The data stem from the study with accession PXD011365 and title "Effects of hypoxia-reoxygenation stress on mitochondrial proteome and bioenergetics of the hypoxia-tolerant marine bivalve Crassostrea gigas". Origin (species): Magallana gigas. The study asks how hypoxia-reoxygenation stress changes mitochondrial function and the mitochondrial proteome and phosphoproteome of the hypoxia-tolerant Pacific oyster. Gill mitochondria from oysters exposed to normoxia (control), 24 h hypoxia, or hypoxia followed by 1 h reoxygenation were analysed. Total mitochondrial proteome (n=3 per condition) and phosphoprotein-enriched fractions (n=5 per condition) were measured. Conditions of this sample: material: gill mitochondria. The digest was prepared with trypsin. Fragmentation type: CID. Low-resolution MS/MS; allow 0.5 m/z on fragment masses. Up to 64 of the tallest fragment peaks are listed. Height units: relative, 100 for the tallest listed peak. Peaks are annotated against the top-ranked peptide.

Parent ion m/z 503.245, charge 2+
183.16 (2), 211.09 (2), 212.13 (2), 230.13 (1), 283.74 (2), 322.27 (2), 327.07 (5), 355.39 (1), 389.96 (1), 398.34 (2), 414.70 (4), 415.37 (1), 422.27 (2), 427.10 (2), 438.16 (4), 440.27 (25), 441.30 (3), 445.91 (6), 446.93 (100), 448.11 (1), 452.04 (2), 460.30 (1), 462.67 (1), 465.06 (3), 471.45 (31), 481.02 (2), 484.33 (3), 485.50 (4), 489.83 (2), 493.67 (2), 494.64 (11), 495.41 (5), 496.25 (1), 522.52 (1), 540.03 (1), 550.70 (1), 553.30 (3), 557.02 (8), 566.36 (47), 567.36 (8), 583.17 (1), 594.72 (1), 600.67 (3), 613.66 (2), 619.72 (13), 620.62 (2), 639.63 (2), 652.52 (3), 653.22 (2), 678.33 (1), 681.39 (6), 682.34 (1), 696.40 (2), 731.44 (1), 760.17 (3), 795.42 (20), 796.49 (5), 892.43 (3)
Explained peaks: 566.36 -> y4, 681.39 -> y5, 795.42 -> y6, 398.34 -> y6²⁺, 892.43 -> y7, 446.93 -> y7²⁺, 211.09 -> b2, 440.27 -> b4, 494.64 -> precursor-H2O²⁺, 441.30 -> b4 isotope, 567.36 -> y4 isotope, 682.34 -> y5 isotope, 796.49 -> y6 isotope
Best match: LPNDPM(+15.99)FR
Confidence: 99%
Mods: oxidation on M6 | Formula: C44H68N12O13S | Explained intensity: 62% | Residues the ladder does not order: P5-R8